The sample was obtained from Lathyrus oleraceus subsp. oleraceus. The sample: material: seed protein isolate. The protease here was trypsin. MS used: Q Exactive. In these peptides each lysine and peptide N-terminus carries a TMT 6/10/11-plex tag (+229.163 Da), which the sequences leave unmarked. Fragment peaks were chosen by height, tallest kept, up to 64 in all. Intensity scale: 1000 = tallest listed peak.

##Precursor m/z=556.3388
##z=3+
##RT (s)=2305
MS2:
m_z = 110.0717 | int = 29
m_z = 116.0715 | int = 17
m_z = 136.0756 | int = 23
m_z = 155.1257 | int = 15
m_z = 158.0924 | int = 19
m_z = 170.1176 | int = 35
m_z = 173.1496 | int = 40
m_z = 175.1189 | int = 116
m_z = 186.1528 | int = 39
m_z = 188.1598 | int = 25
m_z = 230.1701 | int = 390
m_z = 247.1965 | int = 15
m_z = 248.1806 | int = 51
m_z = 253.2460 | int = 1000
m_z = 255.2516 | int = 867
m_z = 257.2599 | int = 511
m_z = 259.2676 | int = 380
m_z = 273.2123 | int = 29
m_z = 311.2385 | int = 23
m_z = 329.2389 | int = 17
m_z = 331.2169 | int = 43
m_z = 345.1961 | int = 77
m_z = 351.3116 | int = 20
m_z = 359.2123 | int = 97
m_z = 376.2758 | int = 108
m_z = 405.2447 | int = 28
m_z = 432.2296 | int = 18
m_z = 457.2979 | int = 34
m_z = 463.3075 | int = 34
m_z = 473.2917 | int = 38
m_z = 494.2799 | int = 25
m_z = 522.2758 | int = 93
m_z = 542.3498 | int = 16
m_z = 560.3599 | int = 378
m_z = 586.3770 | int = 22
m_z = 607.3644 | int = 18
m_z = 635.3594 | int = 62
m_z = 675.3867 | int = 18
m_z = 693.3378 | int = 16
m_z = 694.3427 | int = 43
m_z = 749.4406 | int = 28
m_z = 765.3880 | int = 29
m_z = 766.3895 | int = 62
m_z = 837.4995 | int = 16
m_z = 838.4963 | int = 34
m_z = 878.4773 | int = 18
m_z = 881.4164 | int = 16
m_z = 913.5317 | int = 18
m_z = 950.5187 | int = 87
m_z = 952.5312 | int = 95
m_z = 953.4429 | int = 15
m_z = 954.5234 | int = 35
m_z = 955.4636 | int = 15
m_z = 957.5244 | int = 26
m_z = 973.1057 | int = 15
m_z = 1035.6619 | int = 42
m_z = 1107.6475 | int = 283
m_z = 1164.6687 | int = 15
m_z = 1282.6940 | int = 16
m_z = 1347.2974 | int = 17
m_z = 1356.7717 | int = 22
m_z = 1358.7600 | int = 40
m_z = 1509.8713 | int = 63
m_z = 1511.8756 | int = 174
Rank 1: EYLKDPSK
Reliability: almost certain
Could also be: -
Mods: only the fixed ones
Molecular formula: C68[13C]12H130N13[15N]3O21
Precursor error: +2.1 ppm
Matched intensity: 26%
Bonds covered: 7 of 7
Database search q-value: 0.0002
Observed mass: 1665.995 Da
Order not fixed by the main ion series: none
Peak annotations: y1 (376.2758), y2 (463.3075), y3 (560.3599), y4 (675.3867), b1 (359.2123), b2 (522.2758), b3 (635.3594), b5 (1107.6475), y3-H2O (542.3498), a1 (331.2169), a2 (494.2799), a3 (607.3644), immonium Y (136.0756), intact tag (230.1701)